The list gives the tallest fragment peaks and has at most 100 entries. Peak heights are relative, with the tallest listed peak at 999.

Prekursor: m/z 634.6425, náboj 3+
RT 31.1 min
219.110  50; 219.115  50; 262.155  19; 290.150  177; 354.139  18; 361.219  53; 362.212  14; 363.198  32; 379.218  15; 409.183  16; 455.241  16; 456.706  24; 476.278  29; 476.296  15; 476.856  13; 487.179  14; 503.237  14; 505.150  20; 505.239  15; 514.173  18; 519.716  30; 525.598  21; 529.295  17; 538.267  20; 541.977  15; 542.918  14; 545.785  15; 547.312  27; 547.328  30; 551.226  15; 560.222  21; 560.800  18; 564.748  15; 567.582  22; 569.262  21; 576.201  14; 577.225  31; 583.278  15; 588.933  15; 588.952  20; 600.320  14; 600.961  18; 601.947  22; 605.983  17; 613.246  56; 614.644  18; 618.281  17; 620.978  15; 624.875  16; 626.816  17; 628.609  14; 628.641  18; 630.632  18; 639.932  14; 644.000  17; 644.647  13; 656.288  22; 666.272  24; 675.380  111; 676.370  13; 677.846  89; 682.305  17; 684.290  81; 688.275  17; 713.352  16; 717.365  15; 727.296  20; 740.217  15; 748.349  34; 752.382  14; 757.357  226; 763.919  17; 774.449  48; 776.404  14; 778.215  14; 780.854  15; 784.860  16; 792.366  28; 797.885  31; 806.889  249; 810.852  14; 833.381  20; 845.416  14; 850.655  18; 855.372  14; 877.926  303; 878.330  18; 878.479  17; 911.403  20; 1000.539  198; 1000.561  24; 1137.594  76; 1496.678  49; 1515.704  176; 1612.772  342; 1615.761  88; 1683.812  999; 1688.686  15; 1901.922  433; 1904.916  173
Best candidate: FAAVC[Carbamidomethyl]TDHPEVQALTSR
P(correct): 0.99
Runners-up: none in contention
Chemical formula: C81H128N24O27S
Protein: UDP-N-acetylmuramate--L-alanine ligase (murC, B8H086)
Residues: 218-234
Protein's organism: Caulobacter vibrioides
Cleavage: one end was not made by the enzyme
Order not shown by the fragments: C5-T6, P9-E10, S16-R17
Matched peaks:
y15: 1683.812
prec: 1901.922
y14: 1612.772
y16(2+): 877.926
y14(2+): 806.889
y13(2+): 757.357
y9: 1000.539
b3: 290.150
y6: 675.380
y10: 1137.594
b2: 219.115
y13-NH3: 1496.678
y7: 774.449
y13-H2O(2+): 748.349
y3: 363.198
y14-H2O(2+): 797.885
y5: 547.328
y4: 476.278
y14(3+): 538.267
y2: 262.155
TDH internal: 354.139
C[Carbamidomethyl]TDH internal: 514.173
prec-H2O(3+): 628.641
y10-NH3(2+): 560.800
y11(2+): 626.816
y7-NH3(2+): 379.218
b10(2+): 564.748

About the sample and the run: Taxonomy: Caulobacter vibrioides NA1000. The sample: strain: NA1000; material: whole cells. The digest was prepared with trypsin. Which instrument? timsTOF Pro.